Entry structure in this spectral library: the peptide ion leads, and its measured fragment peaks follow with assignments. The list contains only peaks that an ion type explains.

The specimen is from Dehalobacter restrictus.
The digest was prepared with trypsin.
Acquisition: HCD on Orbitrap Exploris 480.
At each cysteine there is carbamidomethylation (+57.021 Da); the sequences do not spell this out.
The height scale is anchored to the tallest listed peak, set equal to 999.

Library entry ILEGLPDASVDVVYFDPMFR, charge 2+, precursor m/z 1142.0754
(120.081, 48) = imm F
(136.076, 60) = imm Y
(175.119, 57) = y1
(187.072, 66) = int. EG
(199.181, 147) = a2
(213.087, 63) = int. PD
(227.176, 169) = b2
(243.134, 48) = int. LE
(284.125, 96) = int. PDA
(300.155, 246) = int. LEG
(371.156, 47) = int. PDAS
(385.245, 186) = a4
(413.239, 321) = b4
(498.328, 114) = a5
(526.322, 52) = b5
(533.261, 45) = y4-NH3
(550.281, 999) = y4
(585.249, 75) = int. PDASVD
(665.307, 82) = y5
(812.379, 50) = y6
(975.432, 171) = y7
(1074.509, 147) = y8
(1173.581, 171) = y9
(1288.618, 151) = y10
(1474.712, 101) = y12
(1545.748, 70) = y13
(1740.819, 46) = y15-NH3
(1757.813, 398) = y15
Probability: 99%